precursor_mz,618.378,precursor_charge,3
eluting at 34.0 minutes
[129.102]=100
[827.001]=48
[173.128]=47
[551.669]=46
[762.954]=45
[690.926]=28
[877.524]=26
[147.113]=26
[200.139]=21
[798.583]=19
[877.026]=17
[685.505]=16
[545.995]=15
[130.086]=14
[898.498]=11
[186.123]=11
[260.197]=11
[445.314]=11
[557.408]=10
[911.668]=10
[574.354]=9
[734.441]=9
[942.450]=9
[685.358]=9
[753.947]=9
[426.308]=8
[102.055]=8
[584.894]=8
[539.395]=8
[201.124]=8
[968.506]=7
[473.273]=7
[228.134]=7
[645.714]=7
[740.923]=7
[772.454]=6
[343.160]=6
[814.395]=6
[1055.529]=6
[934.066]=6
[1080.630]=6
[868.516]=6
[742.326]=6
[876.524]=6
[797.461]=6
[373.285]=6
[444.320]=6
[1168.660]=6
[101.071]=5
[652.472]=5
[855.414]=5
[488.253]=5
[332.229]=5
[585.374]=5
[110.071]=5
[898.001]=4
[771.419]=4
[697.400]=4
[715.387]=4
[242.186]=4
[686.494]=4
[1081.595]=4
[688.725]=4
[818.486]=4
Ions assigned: y1 +K 147.11; y2 +L 260.20; y3 +L 373.29; y4 +A 444.32; y5 +L 557.41; y6 +K 685.51; y7 +L 798.58; y8 +L 911.67; y10++ +EQ 584.89; y12++ +PD 690.93; y13++ +S 734.44; y14++ +G 762.95; y15++ +K 827.00; y15+++ 551.67; b2 +SI 201.12; b5 +KGS 473.27; b7 +PD 685.36; b8 +E 814.40; b9 +Q 942.45; b10 +L 1055.53; b14++ 740.92; b15++ +L 797.46; y1-H2O 129.10; y1-NH3 130.09; y2-H2O 242.19; y4-H2O 426.31; y14-H2O++ 753.95; y15-NH3++ 818.49; b5-H2O++ 228.13; a2 173.13; internal KG 186.12; Q immonium 101.07; E immonium 102.06
Putative IDs:
#1 SIKGSPDEQLLKLALLK [very strong]
PTMs: none; Formula: C84H149N21O25; Share of listed intensity explained: 70%; Bond coverage: 14 of 16; Protein's organism: Akkermansia muciniphila; Order not fixed by the main ion series: S1-I2, P6-D7
Probably mixed in: NIDMKIPLVVRLEGTNVEIGKK, charge 4, m/z 617.36; its peaks: y3 332.23; b3 343.16; y4 445.31; y5 574.35

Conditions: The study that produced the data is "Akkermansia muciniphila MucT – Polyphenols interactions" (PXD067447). Sample species: Akkermansia muciniphila ATCC BAA-835. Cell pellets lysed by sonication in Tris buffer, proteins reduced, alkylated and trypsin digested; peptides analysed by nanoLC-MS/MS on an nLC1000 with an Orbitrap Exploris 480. Sample conditions: strain: MucT (ATCC BAA-835); material: cells; medium: basal medium; treatment: vehicle control; time: 21 h. The peptides result from digestion with trypsin. Fragmentation by HCD; spectra measured on Orbitrap Exploris 480.